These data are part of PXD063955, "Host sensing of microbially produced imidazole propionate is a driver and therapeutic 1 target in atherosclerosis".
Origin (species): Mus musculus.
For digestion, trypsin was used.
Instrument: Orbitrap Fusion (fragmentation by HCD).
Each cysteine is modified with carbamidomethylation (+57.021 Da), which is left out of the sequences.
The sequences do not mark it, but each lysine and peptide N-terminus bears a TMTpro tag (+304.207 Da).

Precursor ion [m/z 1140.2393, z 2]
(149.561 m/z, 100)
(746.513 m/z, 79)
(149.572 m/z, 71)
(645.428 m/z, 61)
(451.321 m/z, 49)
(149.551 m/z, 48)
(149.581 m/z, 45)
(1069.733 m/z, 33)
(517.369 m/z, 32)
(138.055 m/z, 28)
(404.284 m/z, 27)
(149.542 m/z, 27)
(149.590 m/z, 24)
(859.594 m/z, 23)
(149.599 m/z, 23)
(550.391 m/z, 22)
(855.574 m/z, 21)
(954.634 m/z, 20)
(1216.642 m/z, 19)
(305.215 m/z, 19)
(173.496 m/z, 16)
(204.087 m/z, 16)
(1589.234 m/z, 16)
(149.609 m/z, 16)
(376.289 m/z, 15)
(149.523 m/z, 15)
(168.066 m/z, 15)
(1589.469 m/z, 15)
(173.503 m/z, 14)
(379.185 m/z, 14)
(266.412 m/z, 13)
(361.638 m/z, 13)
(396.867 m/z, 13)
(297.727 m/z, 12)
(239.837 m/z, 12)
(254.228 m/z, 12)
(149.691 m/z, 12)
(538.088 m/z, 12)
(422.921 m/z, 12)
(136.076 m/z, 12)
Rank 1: VIQPLVQQPILPVVK 99%
Mods: only the fixed ones
Chemical formula: C96[13C]14H189N21[15N]4O25
Error: +0.1 ppm
Intensity explained: 38%
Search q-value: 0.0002
Source protein: RNA-binding protein 26 (Rbm26, Q6NZN0)
Residues: 624-638
Order not fixed by the main ion series: P4-L5, P9-I10, P12-V13
Peak annotations: 451.321 [y1 +K]; 550.391 [y2 +V]; 746.513 [y4 +PV]; 859.594 [y5 +L]; 1069.733 [y7 +PI]; 404.284 [b1 +V]; 517.369 [b2 +I]; 645.428 [b3 +Q]; 855.574 [b5 +PL]; 954.634 [b6 +V]; 376.289 [a1]; 305.215 [intact tag]